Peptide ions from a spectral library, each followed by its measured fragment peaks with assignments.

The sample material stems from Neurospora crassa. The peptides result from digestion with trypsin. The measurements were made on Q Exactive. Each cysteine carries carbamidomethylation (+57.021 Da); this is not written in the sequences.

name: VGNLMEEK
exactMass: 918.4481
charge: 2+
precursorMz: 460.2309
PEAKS
m/z 101.072 intensité 6
m/z 102.056 intensité 8 [immonium E]
m/z 104.053 intensité 9 [immonium M]
m/z 110.072 intensité 40
m/z 116.071 intensité 4
m/z 120.081 intensité 24
m/z 126.056 intensité 32
m/z 129.103 intensité 100 [a2]
m/z 130.087 intensité 31 [y1-17]
m/z 136.076 intensité 35
m/z 143.118 intensité 5
m/z 147.113 intensité 48 [y1]
m/z 155.083 intensité 5
m/z 155.118 intensité 4
m/z 157.097 intensité 33 [b2]
m/z 158.092 intensité 7
m/z 167.119 intensité 16
m/z 169.134 intensité 5
m/z 172.072 intensité 29
m/z 173.129 intensité 25
m/z 175.119 intensité 49
m/z 185.165 intensité 8
m/z 195.114 intensité 15
m/z 199.181 intensité 23
m/z 200.141 intensité 16
m/z 201.125 intensité 6
m/z 217.137 intensité 5
m/z 219.149 intensité 5
m/z 226.121 intensité 5
m/z 228.135 intensité 6
m/z 240.134 intensité 17
m/z 249.145 intensité 46
m/z 258.144 intensité 39 [y2-18]
m/z 260.197 intensité 5
m/z 261.089 intensité 11
m/z 271.140 intensité 27 [b3]
m/z 276.156 intensité 34 [y2]
m/z 285.156 intensité 31 [internal-GNL]
m/z 288.203 intensité 8
m/z 297.672 intensité 63
m/z 323.171 intensité 22
m/z 340.200 intensité 5
m/z 341.180 intensité 7
m/z 346.200 intensité 30
m/z 346.238 intensité 4
m/z 369.177 intensité 9
m/z 373.218 intensité 5
m/z 387.188 intensité 49 [y3-18]
m/z 400.233 intensité 32
m/z 405.198 intensité 21 [y3]
m/z 444.254 intensité 5
m/z 480.261 intensité 17
m/z 481.004 intensité 4
m/z 497.283 intensité 74
m/z 505.297 intensité 6
m/z 536.238 intensité 38 [y4]
m/z 594.338 intensité 73
m/z 649.323 intensité 22 [y5]
m/z 691.385 intensité 26
m/z 763.358 intensité 8 [y6]
m/z 802.362 intensité 5
m/z 803.352 intensité 8
m/z 805.358 intensité 8
m/z 820.388 intensité 48 [y7]
Probability correct: 0.99

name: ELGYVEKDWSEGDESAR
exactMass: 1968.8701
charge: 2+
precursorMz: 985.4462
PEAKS
m/z 129.103 intensité 39
m/z 130.087 intensité 7
m/z 136.076 intensité 100 [immonium Y]
m/z 147.114 intensité 30
m/z 155.081 intensité 24
m/z 173.093 intensité 21
m/z 175.119 intensité 13 [y1]
m/z 187.145 intensité 34
m/z 197.129 intensité 13
m/z 201.088 intensité 71
m/z 213.087 intensité 14
m/z 215.139 intensité 37 [a2]
m/z 225.124 intensité 18 [b2-18]
m/z 226.120 intensité 17
m/z 249.160 intensité 33
m/z 252.135 intensité 18
m/z 260.197 intensité 19
m/z 265.120 intensité 8
m/z 272.173 intensité 8
m/z 275.172 intensité 14
m/z 277.155 intensité 22
m/z 284.125 intensité 95
m/z 293.113 intensité 16
m/z 300.158 intensité 15 [b3]
m/z 302.135 intensité 83
m/z 331.234 intensité 12
m/z 337.224 intensité 49
m/z 348.123 intensité 7
m/z 350.135 intensité 16
m/z 364.151 intensité 18
m/z 365.221 intensité 42
m/z 369.214 intensité 23
m/z 375.222 intensité 15
m/z 378.204 intensité 14
m/z 397.210 intensité 33
m/z 414.271 intensité 7
m/z 415.218 intensité 15
m/z 417.216 intensité 19
m/z 420.176 intensité 8
m/z 435.223 intensité 13
m/z 445.209 intensité 7 [b4-18]
m/z 461.240 intensité 14
m/z 462.233 intensité 22 [y4]
m/z 485.307 intensité 7
m/z 549.306 intensité 15
m/z 556.342 intensité 15
m/z 620.344 intensité 15
m/z 634.273 intensité 14 [y6]
m/z 696.826 intensité 12
m/z 751.367 intensité 14
m/z 850.346 intensité 17 [y8]
m/z 878.936 intensité 58
m/z 1036.438 intensité 31 [y9]
m/z 1140.537 intensité 16
m/z 1151.456 intensité 29 [y10]
m/z 1197.558 intensité 20
m/z 1204.540 intensité 8
m/z 1205.554 intensité 10
m/z 1261.560 intensité 15 [y11-18]
m/z 1262.564 intensité 17 [y11-18 isotope]
m/z 1279.546 intensité 18 [y11]
m/z 1392.659 intensité 49
m/z 1393.643 intensité 18 [b12]
m/z 1408.577 intensité 19 [y12]
Probability correct: 0.99